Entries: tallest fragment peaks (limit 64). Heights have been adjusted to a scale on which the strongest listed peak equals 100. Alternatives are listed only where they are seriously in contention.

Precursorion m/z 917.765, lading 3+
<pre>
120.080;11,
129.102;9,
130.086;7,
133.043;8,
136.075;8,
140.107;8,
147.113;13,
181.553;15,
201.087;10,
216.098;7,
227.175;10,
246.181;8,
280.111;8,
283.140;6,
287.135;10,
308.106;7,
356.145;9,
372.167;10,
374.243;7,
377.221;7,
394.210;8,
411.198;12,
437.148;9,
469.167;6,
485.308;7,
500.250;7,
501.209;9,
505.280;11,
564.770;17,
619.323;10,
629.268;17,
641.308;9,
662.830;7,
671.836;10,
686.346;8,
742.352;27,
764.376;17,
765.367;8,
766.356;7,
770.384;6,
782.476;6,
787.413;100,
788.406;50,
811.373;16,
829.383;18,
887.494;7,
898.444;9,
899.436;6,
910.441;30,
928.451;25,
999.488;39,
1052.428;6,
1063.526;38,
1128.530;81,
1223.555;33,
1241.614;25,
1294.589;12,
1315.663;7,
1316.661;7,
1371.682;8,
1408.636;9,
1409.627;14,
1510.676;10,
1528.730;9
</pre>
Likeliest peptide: AYHEQLSVAEITN(+0.98)AC(+57.02)FEPANQMVK
Confidence in the match: high, 85%
Alternatives: AYHEQLSVAEITNAC(+57.02)FEPANQMVK selected as M+1 (very low, 15%)
The extra dalton could be deamidation or an isotope peak.
Modified residues: deamidation on N13 and carbamidomethylation on C15
Molecular formula: C119H183N31O40S2
Calculated monoisotopic mass: 2750.2680 Da
Share of listed intensity explained: 77%
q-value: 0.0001
Observed mass: 2750.273 Da
Order not fixed by the main ion series: A1-H3, F16-E17, P18-A19
Fragment annotation for the leading candidate:
<pre>
120.080;11 <imm F>,
129.102;9 <y1-H2O>,
130.086;7 <y1-NH3>,
133.043;8 <imm C(cam)>,
136.075;8 <imm Y>,
140.107;8 <n/a>,
147.113;13 <y1>,
181.553;15 <n/a>,
201.087;10 <internal AE>,
216.098;7 <n/a>,
227.175;10 <n/a>,
246.181;8 <y2>,
280.111;8 <internal C(+57.02)F-CO>,
283.140;6 <internal PAN>,
287.135;10 <n/a>,
308.106;7 <internal C(+57.02)F>,
356.145;9 <n/a>,
372.167;10 <b3>,
374.243;7 <n/a>,
377.221;7 <y3>,
394.210;8 <y7 2+>,
411.198;12 <internal PANQ>,
437.148;9 <internal C(+57.02)FE>,
469.167;6 <n/a>,
485.308;7 <n/a>,
500.250;7 <b9 2+>,
501.209;9 <b4>,
505.280;11 <y4>,
564.770;17 <b10 2+>,
619.323;10 <y5>,
629.268;17 <b5>,
641.308;9 <internal PANQMV>,
662.830;7 <b12-H2O 2+>,
671.836;10 <b12 2+>,
686.346;8 <n/a>,
742.352;27 <b6>,
764.376;17 <n/a>,
765.367;8 <n/a>,
766.356;7 <n/a>,
770.384;6 <y7-NH3>,
782.476;6 <n/a>,
787.413;100 <y7>,
788.406;50 <n/a>,
811.373;16 <b7-H2O>,
829.383;18 <b7>,
887.494;7 <n/a>,
898.444;9 <y8-H2O>,
899.436;6 <y8-NH3>,
910.441;30 <b8-H2O>,
928.451;25 <b8>,
999.488;39 <b9>,
1052.428;6 <n/a>,
1063.526;38 <y9>,
1128.530;81 <b10>,
1223.555;33 <y10>,
1241.614;25 <b11>,
1294.589;12 <y11>,
1315.663;7 <n/a>,
1316.661;7 <n/a>,
1371.682;8 <n/a>,
1408.636;9 <n/a>,
1409.627;14 <y12>,
1510.676;10 <y13>,
1528.730;9 <b14>
</pre>

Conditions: Organisms in this study: Escherichia coli and Homo sapiens. Sample conditions: strain: A549; material: cells; treatment: 4% formaldehyde fixation; dose: 1 mM labeling reagent; time: 30 min labeling; medium: Ham's F-12K with 10% FBS. Proteolytic enzyme: trypsin. Acquisition: HCD on Orbitrap Eclipse.